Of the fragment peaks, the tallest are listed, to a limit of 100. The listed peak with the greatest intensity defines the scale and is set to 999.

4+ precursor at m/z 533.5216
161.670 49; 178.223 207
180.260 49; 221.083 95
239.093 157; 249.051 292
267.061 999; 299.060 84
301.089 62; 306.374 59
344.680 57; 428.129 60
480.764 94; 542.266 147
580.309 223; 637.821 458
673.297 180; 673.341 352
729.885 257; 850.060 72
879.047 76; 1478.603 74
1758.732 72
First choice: QRADAMLADAQTRSEAQLR (confidence 90%)
PTMs: none | Elemental formula: C85H147N31O31S | Monoisotopic mass: 2130.0600 Da | Intensity explained: 41% | Residues the ladder does not order: Q1-A5, A10-Q11, T12-R19
Annotation: {"480.764": "y(8)++", "542.266": "b(5)", "580.309": "y(10)++", "637.821": "y(11)++", "673.297": "b(6)", "673.341": "y(12)++", "729.885": "y(13)++"}

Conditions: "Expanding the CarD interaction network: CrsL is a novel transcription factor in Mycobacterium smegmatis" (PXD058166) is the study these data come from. Source species: Mycolicibacterium smegmatis. The sample: material: cells; genotype: wild type (untagged); time: exponential phase (6 h); medium: Middlebrook 7H9 with 0.2% glycerol and 0.05% Tween 80; extract: anti-FLAG immunoprecipitation eluate. Cleavage enzyme: trypsin. MS/MS on Orbitrap Fusion Lumos, fragmentation by HCD.